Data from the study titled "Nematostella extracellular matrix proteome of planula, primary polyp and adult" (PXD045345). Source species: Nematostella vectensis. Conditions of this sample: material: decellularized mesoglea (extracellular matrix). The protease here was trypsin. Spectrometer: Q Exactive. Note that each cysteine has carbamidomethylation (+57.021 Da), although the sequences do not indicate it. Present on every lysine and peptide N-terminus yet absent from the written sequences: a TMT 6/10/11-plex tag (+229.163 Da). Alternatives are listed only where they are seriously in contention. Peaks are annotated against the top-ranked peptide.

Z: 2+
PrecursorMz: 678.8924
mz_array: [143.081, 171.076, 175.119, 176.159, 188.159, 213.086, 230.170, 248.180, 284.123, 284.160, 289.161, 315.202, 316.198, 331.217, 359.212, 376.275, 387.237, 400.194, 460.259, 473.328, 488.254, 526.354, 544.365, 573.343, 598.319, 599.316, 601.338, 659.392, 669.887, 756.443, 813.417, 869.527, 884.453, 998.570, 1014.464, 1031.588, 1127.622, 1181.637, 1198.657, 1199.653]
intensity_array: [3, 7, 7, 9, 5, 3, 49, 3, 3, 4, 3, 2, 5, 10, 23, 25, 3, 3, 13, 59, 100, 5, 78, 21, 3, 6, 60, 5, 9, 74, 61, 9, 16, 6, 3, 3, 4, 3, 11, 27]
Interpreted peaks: int PD at 213.086, tag ion at 230.170, int PDA at 284.123, a1+ at 331.217, b1+ at 359.212, y1+ at 376.275, a2+ at 460.259, y2+ at 473.328, b2+ at 488.254, y3-H2O+ at 526.354, y3+ at 544.365, a3+ at 573.343, b3+ at 601.338, y4+ at 659.392, prec-H2O++ at 669.887, y5+ at 756.443, b5+ at 813.417, y6+ at 869.527, b6+ at 884.453, y7+ at 998.570
Ranked matches:
1) EEIPDAPK, 99%
Elemental formula: C55[13C]8H103N11[15N]2O19
Precursor mass error: +0.0 ppm
Explained intensity: 85%
Cleavages seen: 7 of 7
Protein match: Fibronectin type-III domain-containing protein (NEMVEDRAFT_v1g242500, A7S317)
Position in protein: 196-203
Precursor neutral mass: 1355.770 Da